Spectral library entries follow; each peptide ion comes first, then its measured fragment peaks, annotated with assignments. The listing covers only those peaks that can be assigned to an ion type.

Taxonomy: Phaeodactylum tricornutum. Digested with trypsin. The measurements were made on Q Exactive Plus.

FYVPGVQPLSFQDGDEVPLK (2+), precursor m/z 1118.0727
-----
155.081(36) = internal PG
183.148(19) = internal PL-CO
211.143(21) = internal PL
228.133(10) = internal VQ
229.117(6) = internal EV
254.149(47) = internal VPG
260.196(6) = y2
283.142(62) = a2
311.137(64) = b2
357.248(91) = y3
382.207(89) = a3
456.315(13) = y4
479.258(6) = internal PGVQP
564.280(11) = b5
585.355(13) = y5
592.339(11) = internal PGVQPL
663.350(10) = b6
688.326(10) = internal PLSFQD
757.409(22) = y7
777.892(9) = y14-H2O 2+
872.429(17) = y8
913.469(42) = y17 2+
1000.498(6) = y9
1147.564(16) = y10
1234.586(25) = y11
1347.669(12) = y12
1444.727(100) = y13
1555.763(23) = y14-NH3
1825.928(36) = y17
-----
Confidence: very strong, 99%

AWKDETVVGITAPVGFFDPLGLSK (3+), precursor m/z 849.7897
-----
183.149(15) = internal PL-CO
187.144(11) = internal IT-CO
197.128(27) = internal PV
201.123(11) = internal TV
211.144(12) = internal PL
215.139(11) = internal IT
234.145(13) = y2
244.129(5) = internal KD
245.076(5) = internal DE
254.150(42) = internal PVG
258.123(10) = b2
268.165(14) = internal APV
272.160(10) = internal GIT
325.186(4) = internal APVG
381.249(13) = internal PLGL
401.218(5) = internal PVGF
404.249(13) = y4
468.281(5) = internal PLGLS
614.386(100) = y6
638.846(8) = y12 2+
639.348(10) = y12 2+ isotope
663.314(17) = internal PVGFFD
729.408(18) = y7
812.395(5) = b7-H2O
830.402(24) = b7
876.476(15) = y8
929.471(20) = b8
986.496(22) = b9
1023.552(11) = y9
1080.574(41) = y10
1099.585(5) = b10
1179.637(11) = y11
1180.639(11) = y11 isotope
1276.693(51) = y12
-----
Confidence: very strong, 99%

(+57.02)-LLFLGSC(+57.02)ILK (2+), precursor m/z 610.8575
-----
86.097(45) = Imm-L/I
120.081(20) = Imm-F
129.102(12) = y1-H2O
130.087(4) = y1-NH3
143.118(100) = a1
147.112(9) = y1
233.164(5) = internal LF-CO
256.201(77) = a2
260.196(4) = y2
261.158(4) = internal LF
274.121(2) = internal C(+57.02)I
284.196(19) = b2
287.080(2) = internal GSC(+57.02)-H2O
305.090(4) = internal GSC(+57.02)
373.279(3) = y3
387.205(1) = internal C(+57.02)IL
418.174(5) = internal LGSC(+57.02)
431.265(4) = b3
533.309(3) = y4
620.343(3) = y5
677.364(16) = y6
790.447(12) = y7
937.516(32) = y8
1050.607(6) = y9
-----
Confidence: strong, 90%